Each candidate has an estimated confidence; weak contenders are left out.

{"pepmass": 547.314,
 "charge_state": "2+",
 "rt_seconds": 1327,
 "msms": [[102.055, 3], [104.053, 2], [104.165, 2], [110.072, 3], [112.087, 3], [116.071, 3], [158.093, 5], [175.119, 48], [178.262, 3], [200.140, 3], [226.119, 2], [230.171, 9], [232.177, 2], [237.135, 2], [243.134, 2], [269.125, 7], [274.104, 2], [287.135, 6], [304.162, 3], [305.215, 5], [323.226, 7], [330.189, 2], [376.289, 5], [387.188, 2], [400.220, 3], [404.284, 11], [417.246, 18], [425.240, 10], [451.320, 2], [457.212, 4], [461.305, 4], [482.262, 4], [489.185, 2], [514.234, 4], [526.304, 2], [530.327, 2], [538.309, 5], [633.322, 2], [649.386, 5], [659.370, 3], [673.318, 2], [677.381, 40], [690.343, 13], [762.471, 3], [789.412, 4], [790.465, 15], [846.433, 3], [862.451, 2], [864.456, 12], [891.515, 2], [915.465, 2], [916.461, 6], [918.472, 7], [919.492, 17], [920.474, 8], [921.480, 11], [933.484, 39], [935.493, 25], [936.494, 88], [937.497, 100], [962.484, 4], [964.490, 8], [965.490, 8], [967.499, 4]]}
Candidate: [TMTpro]-VGSEIER (very high)
Mods: a TMTpro tag on the N-terminus | Molecular formula: C40[13C]7H81N11[15N]2O16 | Theoretical neutral mass: 1092.6100 Da | Explained intensity: 33% | Backbone bonds with an ion: 5 of 6 | Protein match: Heterogeneous nuclear ribonucleoprotein M (Hnrnpm, Q9D0E1) | Protein positions: 429-435 | Taxon: Mus musculus | Residues the ladder does not order: S3-E4
Matched peaks: 102.055 -> imm. E, 112.087 -> imm. R-NH3, 158.093 -> y1-NH3, 175.119 -> y1, 274.104 -> internal-GSE, 287.135 -> y2-NH3, 304.162 -> y2, 305.215 -> tag ion, 376.289 -> a1, 387.188 -> internal-GSEI, 400.220 -> y3-NH3, 404.284 -> b1, 417.246 -> y3, 461.305 -> b2, 530.327 -> b3-H2O, 538.309 -> precursor-H2O 2+, 633.322 -> y5, 649.386 -> a4, 659.370 -> b4-H2O, 673.318 -> y6-NH3, 677.381 -> b4, 690.343 -> y6, 762.471 -> a5, 790.465 -> b5

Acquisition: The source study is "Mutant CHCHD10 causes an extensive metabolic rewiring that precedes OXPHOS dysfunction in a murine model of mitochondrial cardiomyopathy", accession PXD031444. Species of origin: Mus musculus. Sample conditions: material: heart. The protease used was trypsin. Fragmentation: HCD; instrument: Orbitrap Fusion Lumos.